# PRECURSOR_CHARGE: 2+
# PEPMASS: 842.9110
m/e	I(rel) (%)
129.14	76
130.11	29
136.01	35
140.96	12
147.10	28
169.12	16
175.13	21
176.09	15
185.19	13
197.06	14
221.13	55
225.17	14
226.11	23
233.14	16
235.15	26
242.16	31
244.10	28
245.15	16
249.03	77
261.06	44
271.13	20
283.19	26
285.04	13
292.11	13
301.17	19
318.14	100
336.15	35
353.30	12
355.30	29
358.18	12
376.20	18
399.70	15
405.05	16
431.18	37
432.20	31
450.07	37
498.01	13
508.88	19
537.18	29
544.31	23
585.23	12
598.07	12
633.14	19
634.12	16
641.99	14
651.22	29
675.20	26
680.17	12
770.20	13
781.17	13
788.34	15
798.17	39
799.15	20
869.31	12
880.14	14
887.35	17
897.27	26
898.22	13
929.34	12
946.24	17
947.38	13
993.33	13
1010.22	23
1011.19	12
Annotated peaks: y1 +K at 147.10; y2 +N at 261.06; y3 +G at 318.14; y4 +I at 431.18; y5 +L at 544.31; y7 +IM at 788.34; y8 +V at 887.35; b2 +(-17.03)-QH at 249.03; b3 +S at 336.15; b4 +N at 450.07; b5 +S at 537.18; b6 +N at 651.22; b7 +M(+15.99) at 798.17; b8 +V at 897.27; y2-NH3 at 244.10; b6-H2O at 633.14; b7-NH3 at 781.17; b9-NH3 at 993.33; a2 at 221.13; b7 M+1 at 799.15; b8 M+1 at 898.22
Interpretation: (-17.03)-QHSNSNM(+15.99)VIMLIGNK
Est. probability: 99%
Chemical formula: C70H117N21O23S2
Mass error: +0.1 ppm
Backbone bonds with an ion: 12 of 14
Protein: Ras-related protein Rab-2A (Rab2a, P53994)
Measured neutral mass: 1683.807 Da
Residues the ladder does not order: Q1-H2, I9-M10

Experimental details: Sample from Mus musculus. Experimental condition: material: spinal cord lysate; extract: SDS-PAGE gel slice, in-gel trypsin digest. Instrument: Orbitrap Fusion Lumos. Fragment tolerance: 0.5 m/z.